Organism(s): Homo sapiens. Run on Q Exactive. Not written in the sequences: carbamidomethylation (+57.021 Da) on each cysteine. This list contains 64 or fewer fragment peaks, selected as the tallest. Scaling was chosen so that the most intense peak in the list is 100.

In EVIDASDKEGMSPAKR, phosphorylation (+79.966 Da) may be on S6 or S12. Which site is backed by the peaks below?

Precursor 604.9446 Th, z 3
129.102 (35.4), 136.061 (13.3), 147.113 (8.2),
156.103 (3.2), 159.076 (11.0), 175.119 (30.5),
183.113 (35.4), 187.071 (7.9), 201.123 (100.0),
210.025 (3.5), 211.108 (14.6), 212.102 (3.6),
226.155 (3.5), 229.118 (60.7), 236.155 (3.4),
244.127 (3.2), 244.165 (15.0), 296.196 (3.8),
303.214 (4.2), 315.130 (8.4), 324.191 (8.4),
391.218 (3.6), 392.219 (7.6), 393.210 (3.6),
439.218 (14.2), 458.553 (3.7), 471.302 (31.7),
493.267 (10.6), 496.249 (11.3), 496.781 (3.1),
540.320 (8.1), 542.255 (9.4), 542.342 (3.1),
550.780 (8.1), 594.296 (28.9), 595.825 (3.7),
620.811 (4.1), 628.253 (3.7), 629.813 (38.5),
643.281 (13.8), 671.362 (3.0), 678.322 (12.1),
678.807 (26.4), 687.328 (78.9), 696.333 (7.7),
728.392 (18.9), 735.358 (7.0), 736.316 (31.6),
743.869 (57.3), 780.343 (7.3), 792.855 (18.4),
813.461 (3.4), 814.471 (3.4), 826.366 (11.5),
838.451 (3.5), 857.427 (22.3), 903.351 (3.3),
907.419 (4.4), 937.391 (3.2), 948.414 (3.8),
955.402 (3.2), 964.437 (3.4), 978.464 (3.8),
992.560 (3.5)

The modification must be on S12, not on S6, to fit y(9)++ at 542.255, y(7) at 826.366 and y(8) at 955.402. Site = S12; peptide = EVIDASDKEGMS[Phospho]PAKR.

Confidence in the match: almost certain
Peak annotations:
* 201.12 = a(2)
* 687.33 = y(13)-H3PO4++
* 229.12 = b(2)
* 743.87 = y(14)-H3PO4++
* 629.81 = y(12)-H3PO4++
* 471.30 = y(4)
* 736.32 = y(13)++
* 175.12 = y(1)
* 594.30 = y(11)-H3PO4++
* 678.81 = y(12)++
* 857.43 = y(8)-H3PO4
* 728.39 = y(7)-H3PO4
* 792.86 = y(14)++
* 211.11 = b(2)-H2O
* 439.22 = b(4)-H2O
* 643.28 = y(11)++
* 826.37 = y(7)
* 159.08 = internal-AS
* 493.27 = y(9)-H3PO4++
* 542.26 = y(9)++
* 324.19 = b(3)-H2O
* 540.32 = y(5)-H3PO4
* 550.78 = y(10)-H3PO4++
* 187.07 = internal-DA
* 303.21 = y(2)
* 236.16 = y(4)++
* 244.13 = internal-DK
* 937.39 = y(8)-H2O
* 955.40 = y(8)
* 671.36 = y(6)-H3PO4